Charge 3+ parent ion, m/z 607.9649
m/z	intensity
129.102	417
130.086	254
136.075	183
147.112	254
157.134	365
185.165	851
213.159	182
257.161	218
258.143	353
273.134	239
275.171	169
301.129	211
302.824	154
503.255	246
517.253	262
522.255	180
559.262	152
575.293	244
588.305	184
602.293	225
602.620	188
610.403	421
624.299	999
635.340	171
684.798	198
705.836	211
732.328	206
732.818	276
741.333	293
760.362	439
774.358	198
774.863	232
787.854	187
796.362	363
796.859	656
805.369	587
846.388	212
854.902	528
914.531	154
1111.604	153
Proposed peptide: IVQLLGQNEVDYHQK, carrying a calcium ion in place of two protons (+37.947 Da) at an undetermined site
Probability: 0.90
Observed mass: 1820.873 Da
Assigned peaks:
129.10 → y1-H2O
130.09 → y1-NH3
136.08 → Imm-Y
147.11 → y1
185.17 → a2
213.16 → b2
257.16 → y2-H2O
258.14 → y2-NH3
273.13 → int(YH-CO)
275.17 → y2
301.13 → int(YH)
575.29 → y4
602.29 → prec-NH3 3+
684.80 → y11 2+
732.33 → y12-H2O 2+
732.82 → y12-NH3 2+
741.33 → y12 2+
774.36 → b13 2+
774.86 → b13 2+ 13C
796.36 → y13-H2O 2+
796.86 → y13-NH3 2+
805.37 → y13 2+
846.39 → y14-NH3 2+
854.90 → y14 2+

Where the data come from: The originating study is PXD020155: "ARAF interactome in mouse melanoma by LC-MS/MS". Biological source: Mus musculus. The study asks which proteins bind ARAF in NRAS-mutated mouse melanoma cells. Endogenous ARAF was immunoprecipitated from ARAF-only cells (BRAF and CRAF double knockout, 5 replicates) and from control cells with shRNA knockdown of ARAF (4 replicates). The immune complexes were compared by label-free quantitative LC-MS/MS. The sample: strain: NRAS-mutated mouse melanoma cells; material: cultured melanoma cells; medium: HAM F-12 with 10% fetal bovine serum; extract: anti-ARAF immunoprecipitation, on-bead tryptic digest. Digestion enzyme: trypsin. For these measurements the instrument was Q Exactive HF-X and fragmentation was done by HCD.